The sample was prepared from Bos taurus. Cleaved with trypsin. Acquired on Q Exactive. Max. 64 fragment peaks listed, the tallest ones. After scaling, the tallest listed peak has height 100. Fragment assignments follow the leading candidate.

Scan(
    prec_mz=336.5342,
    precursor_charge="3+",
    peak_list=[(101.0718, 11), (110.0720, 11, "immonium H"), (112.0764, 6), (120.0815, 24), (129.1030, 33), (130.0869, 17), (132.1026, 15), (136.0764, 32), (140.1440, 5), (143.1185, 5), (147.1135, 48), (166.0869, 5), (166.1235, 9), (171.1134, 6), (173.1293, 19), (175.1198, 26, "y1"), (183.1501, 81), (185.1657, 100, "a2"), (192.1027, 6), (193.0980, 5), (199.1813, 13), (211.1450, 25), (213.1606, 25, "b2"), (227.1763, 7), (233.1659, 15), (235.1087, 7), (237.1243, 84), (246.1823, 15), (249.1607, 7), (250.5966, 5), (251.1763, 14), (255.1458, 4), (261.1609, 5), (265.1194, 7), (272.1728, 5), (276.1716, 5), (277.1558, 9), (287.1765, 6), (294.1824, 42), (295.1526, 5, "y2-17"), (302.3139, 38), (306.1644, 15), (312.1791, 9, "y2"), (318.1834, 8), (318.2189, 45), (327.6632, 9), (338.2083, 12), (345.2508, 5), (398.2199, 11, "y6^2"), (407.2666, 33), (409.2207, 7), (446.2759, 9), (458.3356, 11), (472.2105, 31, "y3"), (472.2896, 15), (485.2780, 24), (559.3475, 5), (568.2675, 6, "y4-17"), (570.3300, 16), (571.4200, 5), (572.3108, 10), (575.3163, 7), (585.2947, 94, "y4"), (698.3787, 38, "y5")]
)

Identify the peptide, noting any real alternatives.
LVPIIC[+57.0215]HR
Confidence: 99%
Alternatives: none in contention

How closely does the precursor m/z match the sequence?
Theoretical m/z 336.5321; mass error +6.1 ppm.

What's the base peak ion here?
The signal at m/z 185.1657 corresponds to a2, namely the first 2 residues (LV), charge 1+, minus CO.

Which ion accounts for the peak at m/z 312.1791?
m/z 312.1791 is identified as y2, representing the last 2 residues (HR), charge 1+.

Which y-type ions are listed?
y1, y2, y3, y4, y5 and y6.